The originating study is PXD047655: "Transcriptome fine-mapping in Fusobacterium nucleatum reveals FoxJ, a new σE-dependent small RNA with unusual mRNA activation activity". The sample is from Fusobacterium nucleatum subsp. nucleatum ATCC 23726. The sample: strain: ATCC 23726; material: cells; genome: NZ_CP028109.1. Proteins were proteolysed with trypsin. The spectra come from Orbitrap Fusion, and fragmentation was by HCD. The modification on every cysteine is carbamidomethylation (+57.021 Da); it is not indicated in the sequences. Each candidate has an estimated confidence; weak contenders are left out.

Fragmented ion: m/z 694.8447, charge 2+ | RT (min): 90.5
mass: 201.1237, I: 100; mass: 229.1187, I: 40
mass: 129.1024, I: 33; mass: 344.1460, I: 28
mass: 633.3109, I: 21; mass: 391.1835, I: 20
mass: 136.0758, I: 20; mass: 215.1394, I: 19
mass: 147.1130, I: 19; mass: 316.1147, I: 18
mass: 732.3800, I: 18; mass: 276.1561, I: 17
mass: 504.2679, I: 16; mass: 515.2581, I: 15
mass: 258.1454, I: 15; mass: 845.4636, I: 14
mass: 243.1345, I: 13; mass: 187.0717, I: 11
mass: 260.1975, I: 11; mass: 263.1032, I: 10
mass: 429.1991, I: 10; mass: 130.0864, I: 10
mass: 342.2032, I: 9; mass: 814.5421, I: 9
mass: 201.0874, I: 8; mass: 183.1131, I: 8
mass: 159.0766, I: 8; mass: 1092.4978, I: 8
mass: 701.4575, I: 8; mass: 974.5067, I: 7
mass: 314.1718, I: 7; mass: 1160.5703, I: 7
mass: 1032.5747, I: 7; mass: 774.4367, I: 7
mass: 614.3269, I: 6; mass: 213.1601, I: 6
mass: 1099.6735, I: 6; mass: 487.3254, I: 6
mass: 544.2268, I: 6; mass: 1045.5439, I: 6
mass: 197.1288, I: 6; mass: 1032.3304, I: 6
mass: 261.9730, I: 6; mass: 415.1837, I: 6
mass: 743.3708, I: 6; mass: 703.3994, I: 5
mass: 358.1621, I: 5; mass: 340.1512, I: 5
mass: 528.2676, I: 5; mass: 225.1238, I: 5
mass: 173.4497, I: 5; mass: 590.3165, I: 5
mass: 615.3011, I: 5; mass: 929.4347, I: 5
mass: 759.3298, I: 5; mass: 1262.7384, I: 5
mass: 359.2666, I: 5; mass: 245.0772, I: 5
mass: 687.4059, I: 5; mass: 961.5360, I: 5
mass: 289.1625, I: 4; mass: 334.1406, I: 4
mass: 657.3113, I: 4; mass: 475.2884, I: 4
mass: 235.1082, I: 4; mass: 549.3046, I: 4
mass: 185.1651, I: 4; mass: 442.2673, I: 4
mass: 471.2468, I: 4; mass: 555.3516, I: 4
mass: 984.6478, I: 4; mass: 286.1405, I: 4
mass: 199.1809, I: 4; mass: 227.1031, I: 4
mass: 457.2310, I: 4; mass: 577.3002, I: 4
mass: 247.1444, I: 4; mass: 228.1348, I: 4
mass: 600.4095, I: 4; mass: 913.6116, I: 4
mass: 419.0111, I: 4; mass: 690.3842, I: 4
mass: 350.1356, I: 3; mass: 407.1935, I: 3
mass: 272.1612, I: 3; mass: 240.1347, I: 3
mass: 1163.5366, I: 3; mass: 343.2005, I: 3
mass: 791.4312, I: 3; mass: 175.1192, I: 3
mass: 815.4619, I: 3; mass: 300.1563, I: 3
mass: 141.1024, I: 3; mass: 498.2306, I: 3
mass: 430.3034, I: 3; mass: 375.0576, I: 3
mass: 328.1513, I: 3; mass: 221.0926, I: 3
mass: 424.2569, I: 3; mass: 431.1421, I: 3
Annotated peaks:
129.10: y1-18
130.09: y1-17
147.11: y1
159.08: internal DA-28
185.17: internal LV-28
187.07: internal DA
201.09: internal AE
201.12: a2
213.16: internal LV
215.14: internal EL-28
225.12: internal EL-18
229.12: b2
243.13: internal EL
245.08: internal DE
258.15: y2-18
276.16: y2
300.16: internal LDA
314.17: internal AEL
316.11: internal DAE
340.15: internal EID-18
342.20: internal ELV
344.15: b3
358.16: internal EID
391.18: y3
415.18: b4
429.20: internal LDAE
457.23: internal VEID
471.25: internal ELVE
504.27: y4
544.23: b5
615.30: y5-18
633.31: y5
657.31: b6
732.38: y6
845.46: y7
974.51: y8
1045.54: y9
1160.57: y10
Interpretation: DLDAELVEIDEK (0.99)
Modified residues: none | Chemical formula: C59H97N13O25 | Error: +2.2 ppm | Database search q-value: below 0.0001 | Protein: Serine--tRNA ligase (serS, Q8RH11) | Organism: Fusobacterium nucleatum